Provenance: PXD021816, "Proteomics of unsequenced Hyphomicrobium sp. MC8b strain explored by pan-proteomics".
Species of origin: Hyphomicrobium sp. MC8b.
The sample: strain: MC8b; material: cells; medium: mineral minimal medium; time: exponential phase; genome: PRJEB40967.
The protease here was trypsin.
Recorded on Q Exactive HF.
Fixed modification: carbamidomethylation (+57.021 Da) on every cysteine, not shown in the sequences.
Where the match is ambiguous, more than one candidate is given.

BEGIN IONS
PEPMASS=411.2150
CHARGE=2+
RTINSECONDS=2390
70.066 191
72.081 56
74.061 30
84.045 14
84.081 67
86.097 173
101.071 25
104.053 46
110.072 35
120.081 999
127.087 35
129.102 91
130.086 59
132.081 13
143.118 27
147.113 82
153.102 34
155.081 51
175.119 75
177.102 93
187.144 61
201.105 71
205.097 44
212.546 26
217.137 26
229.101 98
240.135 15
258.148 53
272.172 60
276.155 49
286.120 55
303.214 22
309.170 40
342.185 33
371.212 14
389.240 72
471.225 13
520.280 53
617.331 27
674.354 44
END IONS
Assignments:
- y1 +K, 147.113
- y2 +E, 276.155
- y3 +L, 389.240
- y4 +M, 520.280
- y5 +P, 617.331
- y5(2+), 309.170
- y6 +G, 674.354
- b2 +FG, 205.097
- y1-H2O, 129.102
- y1-NH3, 130.086
- y2-H2O, 258.148
- a2, 177.102
- internal GP-CO, 127.087
- internal GP, 155.081
- internal PM-CO, 201.105
- internal PM, 229.101
- internal GPM, 286.120
- internal PML, 342.185
- internal PMLE, 471.225
- Imm-P, 70.066
- Imm-E-H2O, 84.045
- Imm-K-NH3, 84.081
- Imm-L/I, 86.097
- Imm-M, 104.053
- Imm-F, 120.081
Shortlist: {"FGPMLEK": 0.99}
Monoisotopic mass: 820.4153 Da
Explained intensity: 83%
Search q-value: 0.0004
From protein: Peptidase M75, Imelysin (HYPDE_24053, N0B7J5)
Stretches of unproven order: none